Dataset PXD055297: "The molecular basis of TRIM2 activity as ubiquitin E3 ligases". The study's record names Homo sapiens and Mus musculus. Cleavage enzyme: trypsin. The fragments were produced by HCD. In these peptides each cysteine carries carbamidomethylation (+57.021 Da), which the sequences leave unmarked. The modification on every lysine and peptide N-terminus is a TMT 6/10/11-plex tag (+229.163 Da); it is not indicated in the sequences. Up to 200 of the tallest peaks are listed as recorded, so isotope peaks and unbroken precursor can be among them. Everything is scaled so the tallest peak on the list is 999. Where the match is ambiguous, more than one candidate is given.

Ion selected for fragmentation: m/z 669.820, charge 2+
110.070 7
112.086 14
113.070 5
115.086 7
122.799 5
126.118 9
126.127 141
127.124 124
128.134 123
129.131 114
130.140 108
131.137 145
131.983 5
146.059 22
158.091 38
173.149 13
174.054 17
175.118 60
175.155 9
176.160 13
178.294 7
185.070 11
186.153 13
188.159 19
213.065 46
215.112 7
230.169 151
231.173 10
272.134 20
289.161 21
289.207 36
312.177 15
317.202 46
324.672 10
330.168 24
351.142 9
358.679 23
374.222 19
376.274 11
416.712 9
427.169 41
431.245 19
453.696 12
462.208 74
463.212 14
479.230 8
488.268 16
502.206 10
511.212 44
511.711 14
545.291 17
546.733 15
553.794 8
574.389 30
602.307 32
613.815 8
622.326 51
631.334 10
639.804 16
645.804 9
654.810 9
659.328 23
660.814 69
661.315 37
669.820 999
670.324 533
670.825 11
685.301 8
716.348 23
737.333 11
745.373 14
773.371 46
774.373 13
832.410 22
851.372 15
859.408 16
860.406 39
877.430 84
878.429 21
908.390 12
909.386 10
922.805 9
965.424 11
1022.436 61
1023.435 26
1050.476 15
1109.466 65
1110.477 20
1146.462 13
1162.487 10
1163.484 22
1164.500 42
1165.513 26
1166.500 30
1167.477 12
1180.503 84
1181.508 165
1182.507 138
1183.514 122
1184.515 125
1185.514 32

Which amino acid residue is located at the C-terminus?
The residue is arginine (R).

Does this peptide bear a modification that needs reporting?
Yes, the peptide is modified: oxidation to kynurenine on W11.

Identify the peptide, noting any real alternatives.
1. SGGGGGGGGSW(kyn)GGR - 90%

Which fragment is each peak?
y1 at 175.118, y3 at 289.161, y4 at 479.230, y8 at 737.333, y10 at 851.372, y11 at 908.390, y12 at 965.424, y13 at 1022.436, b1 at 317.202, b2 at 374.222, b3 at 431.245, b4 at 488.268, b5 at 545.291, b6 at 602.307, b7 at 659.328, b8 at 716.348, b9 at 773.371, b10 at 860.406, b11 at 1050.476, y1-NH3 at 158.091, y2-NH3 at 215.112, y3-NH3 at 272.134, y4-NH3 at 462.208, a1 at 289.207, a7 at 631.334, a9 at 745.373, a10 at 832.410, p-H2O^2 at 660.814, p^2 at 669.820, immonium R-NH3 at 112.086, cleaved tag at 230.169, tag reporter at 126.118, tag reporter at 126.127, tag reporter at 127.124, tag reporter at 128.134, tag reporter at 129.131, tag reporter at 130.140, tag reporter at 131.137, cleaved tag+i at 231.173, y4-NH3+i at 463.212, p-H2O^2+i at 661.315, p^2+i at 670.324, p^2+2i at 670.825, b9+i at 774.373, y11+i at 909.386, y13+i at 1023.435

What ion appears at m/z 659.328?
The ion b7 gives the peak at m/z 659.328; it corresponds to the first 7 residues (SGGGGGG), charge 1+.